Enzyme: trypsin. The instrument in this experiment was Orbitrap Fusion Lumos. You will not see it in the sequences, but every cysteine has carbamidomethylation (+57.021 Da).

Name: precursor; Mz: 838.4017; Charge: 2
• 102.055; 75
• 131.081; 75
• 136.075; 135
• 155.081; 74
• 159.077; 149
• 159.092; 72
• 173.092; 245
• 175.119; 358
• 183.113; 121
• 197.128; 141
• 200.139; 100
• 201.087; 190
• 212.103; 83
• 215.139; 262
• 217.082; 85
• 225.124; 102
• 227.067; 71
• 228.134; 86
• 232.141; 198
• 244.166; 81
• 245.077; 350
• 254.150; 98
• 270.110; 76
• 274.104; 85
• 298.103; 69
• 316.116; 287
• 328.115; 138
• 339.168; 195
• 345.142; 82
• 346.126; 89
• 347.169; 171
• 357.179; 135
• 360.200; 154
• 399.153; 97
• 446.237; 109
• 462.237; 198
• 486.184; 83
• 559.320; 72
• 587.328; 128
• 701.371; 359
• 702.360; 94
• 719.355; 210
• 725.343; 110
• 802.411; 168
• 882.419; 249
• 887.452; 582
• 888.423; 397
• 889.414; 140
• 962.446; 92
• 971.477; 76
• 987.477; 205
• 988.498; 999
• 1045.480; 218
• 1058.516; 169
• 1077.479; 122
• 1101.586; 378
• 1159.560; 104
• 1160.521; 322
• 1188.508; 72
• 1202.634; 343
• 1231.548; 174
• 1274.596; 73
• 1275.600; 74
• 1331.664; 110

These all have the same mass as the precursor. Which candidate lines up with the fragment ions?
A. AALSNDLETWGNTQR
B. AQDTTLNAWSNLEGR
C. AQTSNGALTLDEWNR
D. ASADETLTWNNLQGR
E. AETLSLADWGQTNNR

ASADETLTWNNLQGR, candidate D.

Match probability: 99%
Interpreted peaks:
y8 988.498
y7 887.452
y9 1101.586
y6 701.371
y1 175.119
y10 1202.634
internal-ADE 316.116
y2 232.141
y3 360.200
b2 159.077
internal-DET-H2O 328.115
y5 587.328
y11 1331.664
internal-DET 346.126
internal-SAD 274.104
b3-H2O 212.103
b4 345.142
y8-NH3 971.477
a2 131.081
imm(E) 102.055
imm(W) 159.092
internal-ADE-H2O 298.103